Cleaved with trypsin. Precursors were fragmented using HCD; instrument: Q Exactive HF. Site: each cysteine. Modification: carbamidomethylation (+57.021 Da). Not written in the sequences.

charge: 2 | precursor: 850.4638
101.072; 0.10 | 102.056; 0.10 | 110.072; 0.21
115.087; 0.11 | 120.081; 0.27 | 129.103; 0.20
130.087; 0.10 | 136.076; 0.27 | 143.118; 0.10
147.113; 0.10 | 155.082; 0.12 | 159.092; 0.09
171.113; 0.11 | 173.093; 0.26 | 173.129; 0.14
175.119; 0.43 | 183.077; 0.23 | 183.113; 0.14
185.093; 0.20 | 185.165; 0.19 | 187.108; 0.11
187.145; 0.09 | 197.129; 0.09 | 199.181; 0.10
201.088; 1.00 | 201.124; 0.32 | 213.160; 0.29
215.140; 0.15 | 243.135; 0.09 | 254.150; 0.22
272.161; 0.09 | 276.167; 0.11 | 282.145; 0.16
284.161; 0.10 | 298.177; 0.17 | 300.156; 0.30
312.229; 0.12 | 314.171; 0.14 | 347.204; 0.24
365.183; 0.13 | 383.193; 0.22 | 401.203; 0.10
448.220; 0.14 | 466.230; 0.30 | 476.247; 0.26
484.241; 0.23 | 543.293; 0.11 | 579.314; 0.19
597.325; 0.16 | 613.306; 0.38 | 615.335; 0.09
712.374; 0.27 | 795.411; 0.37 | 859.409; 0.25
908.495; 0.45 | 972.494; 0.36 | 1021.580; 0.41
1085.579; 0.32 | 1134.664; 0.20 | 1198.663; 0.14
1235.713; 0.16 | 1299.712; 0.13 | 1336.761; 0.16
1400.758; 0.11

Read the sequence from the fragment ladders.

Neutral precursor mass: 1698.913 Da, from m/z 850.4638 at charge 2+.

Reading the y ions from the C-terminus, with water plus a proton (19.018) as the start:
y1 175.119: +156.101 = R
y2 276.167: +101.048 = T
y3 347.204: +71.037 = A
y4 476.247: +129.043 = E
y5 613.306: +137.059 = H
y6 712.374: +99.068 = V
y7 859.409: +147.035 = M(+15.99)
y8 972.494: +113.085 = L/I
y9 1085.579: +113.085 = L/I
y10 1198.663: +113.084 = L/I
y11 1299.712: +101.049 = T
y12 1400.758: +101.046 = T
Difference between MH+ and the last y ion: 299.16 = a mass that would fit L/I + W

b ladder as read from the N-terminus, with a proton (1.007) as the base:
b2 201.088: +200.081 = a mass that would fit A + E
b3 300.156: +99.068 = V
b4 401.203: +101.047 = T
b6 615.335: +214.132 = a mass that would fit L/I + T

What the steps support is {200.081}VTTLLLM[Oxidation]VHEATR; they leave the rest open. Read L as L or I.

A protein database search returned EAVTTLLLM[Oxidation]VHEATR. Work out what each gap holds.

Gap 200.081 -> EA (200.080)
Calculated mass 1698.897 Da; observed 1698.913 Da.

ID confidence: 99%
Fragment ions: y(1) at 175.12, y(2) at 276.17, y(3) at 347.20, y(4) at 476.25, y(5) at 613.31, y(6) at 712.37, y(7) at 859.41, y(8) at 972.49, y(9) at 1085.58, y(9)++ at 543.29, y(10) at 1198.66, y(11) at 1299.71, y(12) at 1400.76, b(2) at 201.09, b(3) at 300.16, b(4) at 401.20, b(6) at 615.34, y(7)-CH4SO at 795.41, y(8)-CH4SO at 908.50, y(9)-CH4SO at 1021.58, y(10)-CH4SO at 1134.66, y(11)-CH4SO at 1235.71, y(12)-CH4SO at 1336.76, b(2)-H2O at 183.08, b(3)-H2O at 282.15, b(4)-H2O at 383.19, b(5)-H2O at 484.24, b(6)-H2O at 597.33, a(1) at 102.06, a(2) at 173.09, a(3) at 272.16, int AV-CO at 143.12, int AV at 171.11, int VT-CO at 173.13, int VT-H2O at 183.11, int TL-CO at 187.15, int TL-H2O at 197.13, int VT at 201.12, int TL at 215.14, imm. H at 110.07